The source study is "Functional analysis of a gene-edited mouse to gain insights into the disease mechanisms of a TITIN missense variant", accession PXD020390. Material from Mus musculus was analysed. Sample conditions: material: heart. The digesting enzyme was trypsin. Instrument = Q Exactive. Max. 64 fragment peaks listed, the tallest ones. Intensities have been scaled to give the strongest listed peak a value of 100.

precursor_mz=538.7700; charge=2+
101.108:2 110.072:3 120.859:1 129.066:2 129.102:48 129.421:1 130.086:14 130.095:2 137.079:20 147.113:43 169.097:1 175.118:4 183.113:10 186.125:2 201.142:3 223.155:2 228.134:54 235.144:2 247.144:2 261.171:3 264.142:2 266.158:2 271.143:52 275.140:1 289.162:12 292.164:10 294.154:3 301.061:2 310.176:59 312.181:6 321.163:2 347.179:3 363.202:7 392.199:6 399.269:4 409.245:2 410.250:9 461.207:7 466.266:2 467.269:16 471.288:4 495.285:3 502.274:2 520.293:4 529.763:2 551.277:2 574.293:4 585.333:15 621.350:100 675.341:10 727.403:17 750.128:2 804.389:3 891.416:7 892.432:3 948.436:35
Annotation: y1 (175.12), y3 (289.16), y5 (461.21), y6 (574.29), y7 (675.34), y8 (804.39), y9 (891.42), y10 (948.44), b2 (186.13), b2-NH3 (169.10), a1 (101.11), precursor-H2O^2+ (529.76)
Hits:
1) KGSETLGDGGR, probability 90%
Modifications: none
Molecular formula: C42H73N15O18
Calculated monoisotopic mass: 1075.5258 Da
Bonds covered: 8 of 10
Source protein: Obscurin (Obscn, A2AAJ9)
Residues: 4252-4262
Residues the ladder does not order: G7-D8